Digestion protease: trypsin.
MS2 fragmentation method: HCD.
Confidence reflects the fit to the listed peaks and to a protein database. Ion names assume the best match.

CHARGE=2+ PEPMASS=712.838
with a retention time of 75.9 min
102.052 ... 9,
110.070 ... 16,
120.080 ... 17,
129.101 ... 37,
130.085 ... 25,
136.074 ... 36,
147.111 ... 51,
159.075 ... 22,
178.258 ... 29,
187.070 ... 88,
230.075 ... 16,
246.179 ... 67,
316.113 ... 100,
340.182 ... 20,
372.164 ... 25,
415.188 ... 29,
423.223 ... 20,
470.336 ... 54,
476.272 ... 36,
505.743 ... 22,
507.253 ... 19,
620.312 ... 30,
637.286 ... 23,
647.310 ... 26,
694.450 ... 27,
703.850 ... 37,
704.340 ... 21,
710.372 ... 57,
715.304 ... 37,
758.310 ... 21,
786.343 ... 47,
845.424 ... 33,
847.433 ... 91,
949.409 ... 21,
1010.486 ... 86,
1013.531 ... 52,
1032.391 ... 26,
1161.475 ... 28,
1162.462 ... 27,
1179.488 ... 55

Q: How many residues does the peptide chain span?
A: 12 residues long.

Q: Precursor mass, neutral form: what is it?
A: 1423.661 Da; that is (m/z − 1.00728) times 2.

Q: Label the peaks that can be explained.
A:
- y1 +K, 147.111
- y2 +V, 246.179
- y4 +TE, 476.272
- y6 +AY, 710.372
- y7 +H, 847.433
- y8 +Y, 1010.486
- y8²⁺, 505.743
- b2 +GE, 187.070
- b3 +E, 316.113
- b4 +V, 415.188
- b6 +YH, 715.304
- b7 +A, 786.343
- b8 +Y, 949.409
- b10 +TE, 1179.488
- y1-H2O, 129.101
- y1-NH3, 130.085
- b10-H2O, 1161.475
- a2, 159.075
- internal-YHA, 372.164
- imm H, 110.070
- imm Y, 136.074

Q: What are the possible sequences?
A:
#1 GEEVYHAYTEVK	confident, 99%